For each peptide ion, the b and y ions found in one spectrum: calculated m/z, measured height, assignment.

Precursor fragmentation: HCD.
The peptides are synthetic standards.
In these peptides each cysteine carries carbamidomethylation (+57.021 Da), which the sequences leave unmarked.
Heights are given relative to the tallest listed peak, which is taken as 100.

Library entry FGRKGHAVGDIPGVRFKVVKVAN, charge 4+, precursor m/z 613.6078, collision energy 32
1025.528 12.8 "b10"
1011.081 5.7 "b19^2"
885.025 7.7 "y17^2"
849.507 20.4 "y16^2"
799.972 49.6 "y15^2"
771.462 6.9 "y14^2"
750.111 11.9 "b21^3"
717.088 11.7 "b20^3"
713.948 27.3 "y13^2"
683.374 18.3 "b6"
674.390 12.7 "b19^3"
657.406 42.6 "y12^2"
641.367 8.5 "b18^3"
569.809 45.7 "b11^2"
546.315 4.6 "b5"
513.267 71.5 "b10^2"
489.293 6.5 "b4"
455.754 11.4 "b9^2"
431.261 8.8 "y4"
427.243 100.0 "b8^2"
377.709 97.3 "b7^2"
361.198 4.3 "b3"
342.190 53.9 "b6^2"
303.166 5.4 "y3"
205.097 3.6 "b2"
204.098 18.6 "y2"
133.061 43.9 "y1"

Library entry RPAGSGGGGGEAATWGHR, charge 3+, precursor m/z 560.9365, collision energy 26
1126.524 6.6 "b14"
1025.476 10.5 "b13"
984.465 1.2 "y9"
954.439 15.0 "b12"
927.443 5.2 "y8"
883.402 34.8 "b11"
798.401 26.6 "y7"
762.851 6.4 "y17^2"
754.359 21.6 "b10"
753.845 4.5 "b17^2"
727.363 36.5 "y6"
697.338 9.8 "b9"
656.326 49.9 "y5"
640.316 7.8 "b8"
583.295 3.4 "b7"
563.765 18.0 "b14^2"
555.279 100.0 "y4"
549.757 2.9 "y11^2"
526.273 1.2 "b6"
521.247 5.7 "y10^2"
513.242 23.2 "b13^2"
492.736 6.3 "y9^2"
477.723 52.0 "b12^2"
464.225 4.2 "y8^2"
442.204 53.3 "b11^2"
399.704 21.6 "y7^2"
377.683 8.5 "b10^2"
369.199 27.9 "y3"
364.185 15.9 "y6^2"
349.172 8.0 "b9^2"
328.667 17.6 "y5^2"
325.198 0.8 "b3"
320.662 3.1 "b8^2"
312.178 4.5 "y2"
278.143 5.3 "y4^2"
175.119 6.9 "y1"

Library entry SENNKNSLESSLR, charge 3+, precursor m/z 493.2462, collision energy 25
1033.564 0.8 "y9"
1016.464 0.5 "b9"
905.469 4.4 "y8"
887.422 5.8 "b8"
791.426 4.2 "y7"
774.338 28.9 "b7"
704.394 7.3 "y6"
695.850 2.9 "y12^2"
687.306 3.4 "b6"
631.328 61.7 "y11^2"
591.310 100.0 "y5"
574.307 9.7 "y10^2"
573.263 1.3 "b5"
552.252 0.8 "b10^2"
517.285 4.4 "y9^2"
508.736 3.4 "b9^2"
462.267 55.4 "y4"
445.168 2.1 "b4"
444.215 4.0 "b8^2"
396.217 0.6 "y7^2"
387.672 13.2 "b7^2"
375.235 8.3 "y3"
352.701 2.3 "y6^2"
344.156 1.1 "b6^2"
331.125 1.5 "b3"
296.158 1.4 "y5^2"
288.203 3.0 "y2"
287.135 0.3 "b5^2"
231.637 1.7 "y4^2"
217.082 24.2 "b2"
188.121 0.3 "y3^2"
175.119 4.9 "y1"

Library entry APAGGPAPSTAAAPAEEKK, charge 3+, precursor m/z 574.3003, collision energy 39
1199.627 8.1 "y12"
1102.574 4.1 "y11"
1020.511 1.3 "b13"
1015.542 4.8 "y10"
949.474 6.4 "b12"
914.494 12.3 "y9"
878.437 21.0 "b11"
843.457 24.0 "y8"
807.400 23.6 "b10"
772.420 27.2 "y7"
706.352 8.8 "b9"
701.383 100.0 "y6"
684.362 3.3 "y14^2"
619.320 2.2 "b8"
604.330 25.1 "y5"
600.317 4.0 "y12^2"
533.293 15.0 "y4"
522.267 77.0 "b7"
451.230 39.1 "b6"
404.250 15.8 "y3"
354.177 20.8 "b5"
351.195 45.0 "y6^2"
302.669 0.7 "y5^2"
297.156 6.3 "b4"
275.208 26.2 "y2"
240.134 34.4 "b3"
169.097 48.2 "b2"
147.113 12.5 "y1"

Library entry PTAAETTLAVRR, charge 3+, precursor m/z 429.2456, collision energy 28
614.410 0.5 "y5"
594.838 100.0 "y11^2"
544.315 78.5 "y10^2"
508.796 17.6 "y9^2"
501.326 1.2 "y4"
473.277 5.9 "y8^2"
430.288 0.5 "y3"
408.756 6.1 "y7^2"
358.232 0.5 "y6^2"
341.182 0.4 "b4"
307.708 0.4 "y5^2"
270.145 1.3 "b3"
199.108 8.6 "b2"
175.119 4.2 "y1"

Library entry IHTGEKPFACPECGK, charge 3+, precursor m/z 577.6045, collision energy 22
1065.449 3.5 "y9"
821.328 2.6 "y7"
809.361 1.7 "y14^2"
792.850 1.3 "b14^2"
750.291 2.7 "y6"
740.832 100.0 "y13^2"
690.308 12.1 "y12^2"
684.324 0.6 "b12^2"
666.357 1.4 "b6"
661.797 0.4 "y11^2"
597.276 1.8 "y10^2"
590.260 5.9 "y5"
571.277 7.4 "b10^2"
538.262 0.5 "b5"
533.228 3.6 "y9^2"
491.261 2.6 "b9^2"
455.743 2.0 "b8^2"
382.208 0.4 "b7^2"
375.649 0.5 "y6^2"
364.165 1.8 "y3"
352.198 4.2 "b3"
295.634 0.3 "y5^2"
251.150 29.6 "b2"
204.134 0.4 "y2"
147.113 0.4 "y1"

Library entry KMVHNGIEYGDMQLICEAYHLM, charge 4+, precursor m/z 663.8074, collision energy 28
1036.459 19.0 "y8"
923.375 72.2 "y7"
909.461 9.6 "b8"
865.424 12.9 "b15^2"
808.882 52.5 "b14^2"
780.419 7.3 "b7"
763.344 15.2 "y6"
752.340 100.0 "b13^2"
697.322 21.8 "b18^3"
688.310 35.9 "b12^2"
634.302 15.7 "y5"
622.790 99.0 "b11^2"
565.277 8.0 "b10^2"
563.265 15.0 "y4"
536.766 6.5 "b9^2"
518.733 6.0 "y8^2"
462.191 16.6 "y7^2"
455.234 11.1 "b8^2"
400.201 23.0 "y3"
263.142 10.5 "y2"
150.058 32.2 "y1"